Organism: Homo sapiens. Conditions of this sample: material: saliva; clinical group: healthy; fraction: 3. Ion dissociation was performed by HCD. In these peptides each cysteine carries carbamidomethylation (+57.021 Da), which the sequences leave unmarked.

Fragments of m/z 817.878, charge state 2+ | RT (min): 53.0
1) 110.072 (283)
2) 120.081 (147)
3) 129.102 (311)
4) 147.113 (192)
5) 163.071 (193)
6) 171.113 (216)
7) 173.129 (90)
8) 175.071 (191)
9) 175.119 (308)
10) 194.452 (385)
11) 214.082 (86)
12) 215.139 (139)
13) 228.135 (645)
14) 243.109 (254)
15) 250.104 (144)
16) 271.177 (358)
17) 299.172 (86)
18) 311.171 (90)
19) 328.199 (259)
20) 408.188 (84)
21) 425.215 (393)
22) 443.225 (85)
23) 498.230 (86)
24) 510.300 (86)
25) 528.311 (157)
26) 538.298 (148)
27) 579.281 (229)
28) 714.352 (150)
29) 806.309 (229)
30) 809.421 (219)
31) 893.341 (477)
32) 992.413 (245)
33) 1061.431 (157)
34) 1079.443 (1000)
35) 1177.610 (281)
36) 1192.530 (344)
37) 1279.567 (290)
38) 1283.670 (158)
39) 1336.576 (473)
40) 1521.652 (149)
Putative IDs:
1. LGGAGSISVSHSGMGSSSG: near certain
PTMs: none; Elemental formula: C64H107N21O27S; Matched intensity: 65%; Order taken from the database: H11-S16, S18-G19
Peaks accounted for:
163.071	y2+
250.104	y3+
806.309	y9+
893.341	y10+
992.413	y11+
1079.443	y12+
1192.530	y13+
1279.567	y14+
1336.576	y15+
1521.652	y18+
171.113	b2+
228.135	b3+
299.172	b4+
443.225	b6+
1061.431	y12-H2O+
425.215	b6-H2O+
538.298	b7-H2O+
271.177	a4+
175.071	int SS
243.109	int GGAG
110.072	immonium H